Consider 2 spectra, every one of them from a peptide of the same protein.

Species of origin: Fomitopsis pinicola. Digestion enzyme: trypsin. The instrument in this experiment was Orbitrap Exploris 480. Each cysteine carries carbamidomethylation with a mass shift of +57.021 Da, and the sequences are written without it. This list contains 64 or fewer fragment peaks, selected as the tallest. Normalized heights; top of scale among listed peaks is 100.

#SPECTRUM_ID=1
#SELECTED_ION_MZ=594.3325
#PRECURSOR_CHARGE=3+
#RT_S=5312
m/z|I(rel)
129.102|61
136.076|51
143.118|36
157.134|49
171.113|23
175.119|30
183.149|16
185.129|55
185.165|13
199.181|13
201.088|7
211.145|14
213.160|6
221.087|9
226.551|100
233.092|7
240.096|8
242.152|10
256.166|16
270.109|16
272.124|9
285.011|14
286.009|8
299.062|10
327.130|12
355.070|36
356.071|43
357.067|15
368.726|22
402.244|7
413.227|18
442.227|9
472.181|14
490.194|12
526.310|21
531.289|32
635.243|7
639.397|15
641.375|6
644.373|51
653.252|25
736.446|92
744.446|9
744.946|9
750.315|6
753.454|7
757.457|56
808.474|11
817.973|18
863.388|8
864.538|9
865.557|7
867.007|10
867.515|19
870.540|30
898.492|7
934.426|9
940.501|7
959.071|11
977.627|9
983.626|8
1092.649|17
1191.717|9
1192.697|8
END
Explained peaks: 175.12 [y1 +R] | 402.24 [y3 +NL] | 531.29 [y4 +E] | 644.37 [y5 +L] | 757.46 [y6 +L] | 870.54 [y7 +I] | 983.63 [y8 +L] | 171.11 [b2 +AV] | 242.15 [b3 +A] | 442.23 [b5 +EA] | 143.12 [a2] | 270.11 [int. PDG] | 272.12 [int. AEA]
Ranked matches:
* AVAEAPDGSLILLENLR (prob. 99%)

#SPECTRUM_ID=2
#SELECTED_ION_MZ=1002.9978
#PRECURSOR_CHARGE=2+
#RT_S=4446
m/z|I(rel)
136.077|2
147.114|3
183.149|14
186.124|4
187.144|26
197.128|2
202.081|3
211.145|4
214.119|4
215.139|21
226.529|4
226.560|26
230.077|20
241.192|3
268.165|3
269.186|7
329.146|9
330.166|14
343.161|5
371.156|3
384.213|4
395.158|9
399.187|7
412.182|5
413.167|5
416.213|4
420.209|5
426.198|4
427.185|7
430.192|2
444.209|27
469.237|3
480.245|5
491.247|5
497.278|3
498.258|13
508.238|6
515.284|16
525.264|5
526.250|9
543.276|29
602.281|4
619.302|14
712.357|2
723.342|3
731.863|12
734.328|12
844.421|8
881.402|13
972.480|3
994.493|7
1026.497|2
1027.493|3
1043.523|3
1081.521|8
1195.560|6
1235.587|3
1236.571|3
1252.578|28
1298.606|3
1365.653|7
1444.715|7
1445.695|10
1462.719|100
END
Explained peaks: 147.11 [y1 +K] | 420.21 [y4 +GSE] | 491.25 [y5 +A] | 619.30 [y6 +Q] | 734.33 [y7 +D] | 881.40 [y8 +F] | 994.49 [y9 +L] | 1081.52 [y10 +S] | 1195.56 [y11 +N] | 1252.58 [y12 +G] | 1365.65 [y13 +I] | 1462.72 [y14 +P] | 731.86 [y14^2+] | 215.14 [b2 +TL] | 330.17 [b3 +D] | 444.21 [b4 +N] | 543.28 [b5 +V] | 602.28 [y6-NH3] | 1444.72 [y14-H2O] | 1445.70 [y14-NH3] | 723.34 [y14-NH3^2+] | 197.13 [b2-H2O] | 426.20 [b4-H2O] | 427.19 [b4-NH3] | 525.26 [b5-H2O] | 526.25 [b5-NH3] | 187.14 [a2] | 416.21 [a4] | 515.28 [a5] | 183.15 [int. PI-CO] | 186.12 [int. NV-CO] | 202.08 [int. NS] | 211.15 [int. PI] | 214.12 [int. NV] | 230.08 [int. DN] | 268.17 [int. PIG] | 329.15 [int. DNV] | 343.16 [int. LDN] | 469.24 [int. PIGNS]
Ranked matches:
* TLDNVPIGNSLFDQAGSEK (prob. 99%)

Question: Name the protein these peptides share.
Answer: Phosphoglycerate kinase (FOMPIDRAFT_1029596, S8EB38, Fomitopsis schrenkii).

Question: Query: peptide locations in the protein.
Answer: AVAEAPDGSLILLENLR (106-122), TLDNVPIGNSLFDQAGSEK (246-264).

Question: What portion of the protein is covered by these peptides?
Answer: 36 of 416 amino acid residues (9%).